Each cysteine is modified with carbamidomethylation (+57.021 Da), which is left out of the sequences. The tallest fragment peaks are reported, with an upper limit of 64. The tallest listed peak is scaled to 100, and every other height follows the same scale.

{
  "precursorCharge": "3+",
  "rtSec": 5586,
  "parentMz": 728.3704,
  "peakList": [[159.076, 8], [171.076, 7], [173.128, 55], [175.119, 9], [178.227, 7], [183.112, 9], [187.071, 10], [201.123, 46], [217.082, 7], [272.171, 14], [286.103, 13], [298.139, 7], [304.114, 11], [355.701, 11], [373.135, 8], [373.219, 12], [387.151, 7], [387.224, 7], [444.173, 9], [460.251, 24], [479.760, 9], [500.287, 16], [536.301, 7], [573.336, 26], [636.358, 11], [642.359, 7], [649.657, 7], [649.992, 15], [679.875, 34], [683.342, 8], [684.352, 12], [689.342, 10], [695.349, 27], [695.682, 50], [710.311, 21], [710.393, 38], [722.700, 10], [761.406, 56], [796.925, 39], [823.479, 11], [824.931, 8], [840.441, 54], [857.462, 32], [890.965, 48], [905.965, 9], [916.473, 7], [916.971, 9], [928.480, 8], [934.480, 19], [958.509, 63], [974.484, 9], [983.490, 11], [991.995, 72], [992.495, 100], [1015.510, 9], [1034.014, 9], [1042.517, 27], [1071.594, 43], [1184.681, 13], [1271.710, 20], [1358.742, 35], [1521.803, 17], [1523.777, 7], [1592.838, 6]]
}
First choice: VTDSTSAYSSLLTFHLSTPR
Reliability: near certain, 99%
Modified residues: none | Molecular formula: C96H151N25O33 | Calculated monoisotopic mass: 2182.0906 Da | Mass error: -0.6 ppm | Bonds covered: 19 of 19 | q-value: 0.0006 | Taxon: Homo sapiens
Peak annotations: {"159.076": "int(SA)", "173.128": "a2", "175.119": "y1", "183.112": "b2-H2O", "201.123": "b2", "217.082": "int(TD)", "272.171": "y2", "286.103": "int(TDS-H2O)", "298.139": "b3-H2O", "304.114": "int(TDS)", "355.701": "y6++", "373.219": "y3", "460.251": "y4", "479.760": "y8++", "536.301": "y9++", "573.336": "y5", "636.358": "y11++", "679.875": "y12++", "695.349": "y19+++", "695.682": "y19+++ 13C", "710.393": "y6", "722.700": "prec-NH3+++", "761.406": "y13++", "796.925": "y14++", "840.441": "y15++", "857.462": "y7", "890.965": "y16++", "934.480": "y17++", "958.509": "y8", "983.490": "y18-NH3++", "991.995": "y18++", "992.495": "y18++ 13C", "1042.517": "y19++", "1071.594": "y9", "1184.681": "y10", "1271.710": "y11", "1358.742": "y12", "1521.803": "y13", "1592.838": "y14"}

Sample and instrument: Sample from Homo sapiens. Enzyme used for proteolysis: trypsin. Instrument and fragmentation method: Orbitrap Fusion Lumos, HCD.